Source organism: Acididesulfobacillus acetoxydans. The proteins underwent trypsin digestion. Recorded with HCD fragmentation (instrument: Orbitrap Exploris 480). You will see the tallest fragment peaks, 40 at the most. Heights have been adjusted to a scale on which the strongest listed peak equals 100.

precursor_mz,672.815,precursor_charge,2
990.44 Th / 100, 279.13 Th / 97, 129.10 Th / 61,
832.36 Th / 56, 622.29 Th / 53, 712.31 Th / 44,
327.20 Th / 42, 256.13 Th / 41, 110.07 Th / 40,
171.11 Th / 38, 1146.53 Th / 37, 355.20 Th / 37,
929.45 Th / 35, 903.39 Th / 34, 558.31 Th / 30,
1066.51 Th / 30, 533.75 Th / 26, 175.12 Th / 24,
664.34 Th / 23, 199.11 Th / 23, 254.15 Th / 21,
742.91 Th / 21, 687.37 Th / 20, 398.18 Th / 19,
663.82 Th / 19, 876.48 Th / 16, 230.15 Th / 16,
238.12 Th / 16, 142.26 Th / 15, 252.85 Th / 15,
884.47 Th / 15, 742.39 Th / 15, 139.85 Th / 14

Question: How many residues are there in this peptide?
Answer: It has 14 residues.

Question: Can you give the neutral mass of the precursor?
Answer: M = (m/z − 1.00728) × 2 = 1343.615 Da.

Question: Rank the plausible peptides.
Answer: TPGVSAGGSSQHPY
Probability correct: 0.99

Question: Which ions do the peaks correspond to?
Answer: y2 at 279.13 | y8 at 832.36 | y9 at 903.39 | y10 at 990.44 | y12 at 1146.53 | y13²⁺ at 622.29 | b2 at 199.11 | b3 at 256.13 | b4 at 355.20 | b11 at 929.45 | b12 at 1066.51 | b12²⁺ at 533.75 | y3-H2O at 398.18 | b3-H2O at 238.12 | a2 at 171.11 | a4 at 327.20 | precursor-H2O²⁺ at 663.82 | int(PGV) at 254.15 | imm. H at 110.07

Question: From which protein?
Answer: Tetratricopeptide repeat (DEACI_0240, A0A8S0WKU4), residues 38 to 51.

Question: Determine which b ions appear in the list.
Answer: b2, b3, b4, b11 and b12.

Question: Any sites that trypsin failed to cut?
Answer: No, none.